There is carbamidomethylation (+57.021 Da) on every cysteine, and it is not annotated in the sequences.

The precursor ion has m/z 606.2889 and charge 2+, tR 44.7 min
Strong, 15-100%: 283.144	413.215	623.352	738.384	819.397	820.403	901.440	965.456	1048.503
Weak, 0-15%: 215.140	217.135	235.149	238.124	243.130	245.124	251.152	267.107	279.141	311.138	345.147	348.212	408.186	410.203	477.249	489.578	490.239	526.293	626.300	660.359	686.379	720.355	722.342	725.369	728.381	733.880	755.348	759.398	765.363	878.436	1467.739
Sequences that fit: {"YFYDPIHEK": "99%"}
Precursor mass error: -2.2 ppm | Explained intensity: 62% | Observed mass: 1210.563 Da
Peak identities: 413.215 [y3], 526.293 [y4], 623.352 [y5], 738.384 [y6], 901.440 [y7], 1048.503 [y8], 311.138 [b2], 720.355 [y6-H2O], 283.144 [a2], 251.152 [IH internal], 267.107 [HE internal]

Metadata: Organism: Oncorhynchus mykiss. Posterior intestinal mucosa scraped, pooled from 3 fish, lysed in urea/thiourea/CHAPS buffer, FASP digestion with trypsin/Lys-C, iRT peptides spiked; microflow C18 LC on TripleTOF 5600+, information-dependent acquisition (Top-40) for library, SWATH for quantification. Experimental condition: material: posterior intestinal mucosa; treatment: Yersinia ruckeri biotype 2 (A7959-11) bath exposure; time: 3 days post exposure; extract: FASP tryptic digest. Protease: trypsin. The measurements were made on TripleTOF 5600.